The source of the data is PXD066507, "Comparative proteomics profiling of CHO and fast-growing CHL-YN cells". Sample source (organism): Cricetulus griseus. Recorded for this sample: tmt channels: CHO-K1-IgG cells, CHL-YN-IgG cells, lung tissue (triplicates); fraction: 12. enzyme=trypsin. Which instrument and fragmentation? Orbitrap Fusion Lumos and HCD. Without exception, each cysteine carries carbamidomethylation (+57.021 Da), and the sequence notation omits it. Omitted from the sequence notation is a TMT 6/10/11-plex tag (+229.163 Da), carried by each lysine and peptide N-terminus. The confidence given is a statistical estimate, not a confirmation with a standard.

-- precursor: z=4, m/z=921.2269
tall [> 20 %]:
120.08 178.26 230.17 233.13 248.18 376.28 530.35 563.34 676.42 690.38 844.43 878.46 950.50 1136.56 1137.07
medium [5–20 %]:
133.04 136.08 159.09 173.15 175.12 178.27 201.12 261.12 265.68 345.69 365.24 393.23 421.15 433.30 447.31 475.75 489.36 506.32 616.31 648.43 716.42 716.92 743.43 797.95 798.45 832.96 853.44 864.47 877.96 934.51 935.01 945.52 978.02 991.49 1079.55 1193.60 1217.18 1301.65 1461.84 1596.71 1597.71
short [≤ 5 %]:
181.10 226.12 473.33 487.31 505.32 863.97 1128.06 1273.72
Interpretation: YLGIPGDKEYCISSDDLFSLPYCPGK [99%]
Modifications: only the fixed ones | Calculated monoisotopic mass: 3680.8715 Da | Residues whose order the peaks leave open: P5-D7, K8-E9, S14-D16, L17-L20
Matched peaks:
530.35,y3
230.17,whole tag
120.08,imm. F
950.50,y6
1137.07,b16++ isotope
676.42,b4
376.28,y1
563.34,b3
690.38,y4
233.13,int(PY-CO)
878.46,b11++ isotope
1136.56,b16++
433.30,y2
393.23,b1
261.12,int(PY)
136.08,imm. Y
648.43,a4
877.96,b11++
506.32,b2
716.92,b9++ isotope
421.15,int(PYC)
945.52,b7
716.42,b9++
853.44,y5
265.68,y3++
1301.65,b19-NH3++
345.69,y4++
201.12,int(IS)
133.04,imm. C(cam)
797.95,b10++
934.51,b12++
978.02,b13++
475.75,y6++
365.24,a1
1128.06,b16-NH3++
487.31,int(KE)